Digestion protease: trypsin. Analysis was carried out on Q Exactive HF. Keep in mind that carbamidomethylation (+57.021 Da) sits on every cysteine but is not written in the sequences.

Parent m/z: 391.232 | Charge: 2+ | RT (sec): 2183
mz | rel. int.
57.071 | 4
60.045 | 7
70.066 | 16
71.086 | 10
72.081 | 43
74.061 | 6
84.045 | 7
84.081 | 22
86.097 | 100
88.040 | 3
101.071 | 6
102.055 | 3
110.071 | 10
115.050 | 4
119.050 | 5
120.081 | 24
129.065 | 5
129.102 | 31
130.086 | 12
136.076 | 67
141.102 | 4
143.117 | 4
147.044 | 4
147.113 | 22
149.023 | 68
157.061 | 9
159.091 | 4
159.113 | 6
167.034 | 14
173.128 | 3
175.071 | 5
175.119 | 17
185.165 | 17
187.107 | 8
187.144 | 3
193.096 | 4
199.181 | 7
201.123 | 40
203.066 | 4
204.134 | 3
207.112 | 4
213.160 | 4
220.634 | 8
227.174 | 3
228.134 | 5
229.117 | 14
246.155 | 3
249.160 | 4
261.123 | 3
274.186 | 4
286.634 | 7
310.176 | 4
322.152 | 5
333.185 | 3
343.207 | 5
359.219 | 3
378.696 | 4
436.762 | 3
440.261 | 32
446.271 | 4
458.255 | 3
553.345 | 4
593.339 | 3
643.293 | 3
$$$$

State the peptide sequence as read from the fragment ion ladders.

Since the precursor at m/z 391.232 has charge 2+, its neutral mass is 780.449 Da.

Start at 19.018 (water plus a proton) and follow the y series from the C-terminus:
y1 175.119: +156.101 = R
y2 246.155: +71.036 = A
y3 343.207: +97.052 = P
y4 440.261: +97.054 = P
y5 553.345: +113.084 = L/I
From the last y ion up to MH+: 228.11 = possibly D + L/I, or E + V, or M + P (order not shown)

What the steps support is [228.11 Da]LPPAR; they leave the rest open. L = Leu or Ile.

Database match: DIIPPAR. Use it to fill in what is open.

Gap 228.11 -> DI (228.111)
The peptide's calculated mass is 780.449 Da.

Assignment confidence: secure
Fragment annotation:
* 175.119 = y1
* 246.155 = y2
* 343.207 = y3
* 440.261 = y4
* 220.634 = y4²⁺
* 553.345 = y5
* 229.117 = b2
* 88.040 = a1
* 201.123 = a2
* 70.066 = imm P
* 86.097 = imm L/I